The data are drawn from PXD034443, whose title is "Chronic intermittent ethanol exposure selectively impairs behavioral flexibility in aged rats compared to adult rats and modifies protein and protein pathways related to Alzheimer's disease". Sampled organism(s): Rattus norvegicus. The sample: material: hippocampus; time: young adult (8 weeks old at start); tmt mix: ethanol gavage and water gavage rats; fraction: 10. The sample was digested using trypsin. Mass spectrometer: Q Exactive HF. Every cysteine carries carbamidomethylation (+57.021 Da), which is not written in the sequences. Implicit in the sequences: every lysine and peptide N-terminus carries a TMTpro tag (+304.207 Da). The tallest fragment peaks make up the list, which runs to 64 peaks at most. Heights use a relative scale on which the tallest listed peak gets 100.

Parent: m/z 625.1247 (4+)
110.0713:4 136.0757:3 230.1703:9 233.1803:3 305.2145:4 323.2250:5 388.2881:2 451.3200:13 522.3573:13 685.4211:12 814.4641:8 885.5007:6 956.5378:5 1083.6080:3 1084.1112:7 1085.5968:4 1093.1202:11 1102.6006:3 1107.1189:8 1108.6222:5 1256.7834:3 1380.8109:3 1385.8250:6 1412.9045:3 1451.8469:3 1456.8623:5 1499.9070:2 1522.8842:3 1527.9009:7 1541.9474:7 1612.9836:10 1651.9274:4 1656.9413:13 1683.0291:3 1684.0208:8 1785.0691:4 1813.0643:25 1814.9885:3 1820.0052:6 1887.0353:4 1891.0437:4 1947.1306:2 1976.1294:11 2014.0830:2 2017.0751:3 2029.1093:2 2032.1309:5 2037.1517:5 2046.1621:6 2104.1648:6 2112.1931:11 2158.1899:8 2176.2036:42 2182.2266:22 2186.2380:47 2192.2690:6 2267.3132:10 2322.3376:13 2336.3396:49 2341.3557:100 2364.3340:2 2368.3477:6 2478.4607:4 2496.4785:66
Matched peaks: 451.3200 y1; 522.3573 y2; 685.4211 y3; 814.4641 y4; 885.5007 y5; 956.5378 y6; 1412.9045 b4; 1541.9474 b5; 1612.9836 b6; 1684.0208 b7; 1813.0643 b8; 1976.1294 b9; 1785.0691 a8; 136.0757 imm. Y; 305.2145 intact tag
First choice: KNKEEAAEYAK
Chance of being right: 99%
PTMs: only the fixed ones
Monoisotopic mass: 2496.4694 Da
Error: +0.1 ppm
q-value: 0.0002
Precursor neutral mass: 2496.470 Da
Order not shown by the fragments: K1-E4